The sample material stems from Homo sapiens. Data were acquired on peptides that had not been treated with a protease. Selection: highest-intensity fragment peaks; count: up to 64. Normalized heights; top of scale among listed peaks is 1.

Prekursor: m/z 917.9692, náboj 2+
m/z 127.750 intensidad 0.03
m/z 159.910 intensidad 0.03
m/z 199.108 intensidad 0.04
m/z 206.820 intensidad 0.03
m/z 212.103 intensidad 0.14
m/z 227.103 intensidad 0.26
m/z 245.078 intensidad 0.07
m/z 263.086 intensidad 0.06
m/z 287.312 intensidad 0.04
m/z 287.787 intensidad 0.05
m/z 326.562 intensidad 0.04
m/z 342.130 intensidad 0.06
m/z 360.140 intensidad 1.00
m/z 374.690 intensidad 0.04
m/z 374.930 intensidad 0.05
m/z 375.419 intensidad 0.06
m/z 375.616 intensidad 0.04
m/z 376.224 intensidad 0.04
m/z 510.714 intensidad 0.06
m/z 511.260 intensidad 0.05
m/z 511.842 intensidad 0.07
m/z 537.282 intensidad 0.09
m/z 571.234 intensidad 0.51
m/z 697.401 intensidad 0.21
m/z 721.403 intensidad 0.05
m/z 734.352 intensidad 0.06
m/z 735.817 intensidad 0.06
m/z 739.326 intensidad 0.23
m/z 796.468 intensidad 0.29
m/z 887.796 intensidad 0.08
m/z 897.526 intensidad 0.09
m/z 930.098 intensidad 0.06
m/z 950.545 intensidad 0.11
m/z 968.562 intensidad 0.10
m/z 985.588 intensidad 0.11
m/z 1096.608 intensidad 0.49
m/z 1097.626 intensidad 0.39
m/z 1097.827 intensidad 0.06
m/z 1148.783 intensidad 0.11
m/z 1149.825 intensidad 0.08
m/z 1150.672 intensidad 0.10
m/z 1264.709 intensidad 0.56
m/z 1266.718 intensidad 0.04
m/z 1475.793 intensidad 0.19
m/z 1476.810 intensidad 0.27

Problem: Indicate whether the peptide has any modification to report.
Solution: No modification to report.

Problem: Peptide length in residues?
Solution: The peptide has 17 residues.

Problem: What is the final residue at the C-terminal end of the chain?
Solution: Aspartate [D].

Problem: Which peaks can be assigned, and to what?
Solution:
263.086,y2 +ED
360.140,y3 +P
571.234,y5 +PN
739.326,y7 +PA
376.224,b3 +YVI
697.401,b6 +LAH
796.468,b7 +V
897.526,b8 +T
968.562,b9 +A
1096.608,b10 +Q
1264.709,b12 +PA
1475.793,b14 +PN
245.078,y2-H2O
342.130,y3-H2O
950.545,b9-H2O
199.108,int PE-CO
212.103,int PN
227.103,int PE

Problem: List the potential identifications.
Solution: YVILAHVTAQPAPNPED - 0.99

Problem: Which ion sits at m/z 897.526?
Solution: m/z 897.526 is due to b8, that is, the first 8 residues (YVILAHVT), charge 1+.